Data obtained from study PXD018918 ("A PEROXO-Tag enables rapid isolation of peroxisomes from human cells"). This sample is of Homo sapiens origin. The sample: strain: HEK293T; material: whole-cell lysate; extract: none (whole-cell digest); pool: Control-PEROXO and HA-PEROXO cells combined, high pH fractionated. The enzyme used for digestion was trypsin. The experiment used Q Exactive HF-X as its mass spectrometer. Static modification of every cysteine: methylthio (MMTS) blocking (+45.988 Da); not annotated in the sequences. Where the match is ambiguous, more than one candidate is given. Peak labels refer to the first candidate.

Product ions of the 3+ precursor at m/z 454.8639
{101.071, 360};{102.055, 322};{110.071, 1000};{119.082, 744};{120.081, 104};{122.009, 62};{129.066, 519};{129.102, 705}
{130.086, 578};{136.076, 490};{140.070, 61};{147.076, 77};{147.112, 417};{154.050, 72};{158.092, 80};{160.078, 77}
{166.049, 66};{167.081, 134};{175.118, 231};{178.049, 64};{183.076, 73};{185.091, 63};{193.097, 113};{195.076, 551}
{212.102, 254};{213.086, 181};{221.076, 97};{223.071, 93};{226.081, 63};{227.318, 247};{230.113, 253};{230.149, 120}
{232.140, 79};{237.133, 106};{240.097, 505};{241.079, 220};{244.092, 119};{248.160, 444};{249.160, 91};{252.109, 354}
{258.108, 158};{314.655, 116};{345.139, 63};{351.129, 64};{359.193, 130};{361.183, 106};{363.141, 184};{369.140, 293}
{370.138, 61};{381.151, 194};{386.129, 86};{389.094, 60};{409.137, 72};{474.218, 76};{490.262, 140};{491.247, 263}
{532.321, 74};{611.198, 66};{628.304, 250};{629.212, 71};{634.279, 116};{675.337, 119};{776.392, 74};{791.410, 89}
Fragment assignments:
y1	147.112
y2	248.160
y4	491.247
y5	628.304
y5 2+	314.655
b2	230.113
y1-H2O	129.102
y1-NH3	130.086
y2-H2O	230.149
y3-H2O	359.193
y4-NH3	474.218
b2-H2O	212.102
b2-NH3	213.086
internal NET	345.139
internal HNE-H2O	363.141
internal HNE	381.151
internal CVH	386.129
Imm-Q	101.071
Imm-E	102.055
Imm-H	110.071
Proposed peptides:
1) TQEQCVHNETK (99%)
Calculated mass: 1361.5704 Da
Mass error: -0.4 ppm
Share of listed intensity explained: 46%
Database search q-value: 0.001
Protein match: Dynamin-like GTPase OPA1, mitochondrial (OPA1, O60313)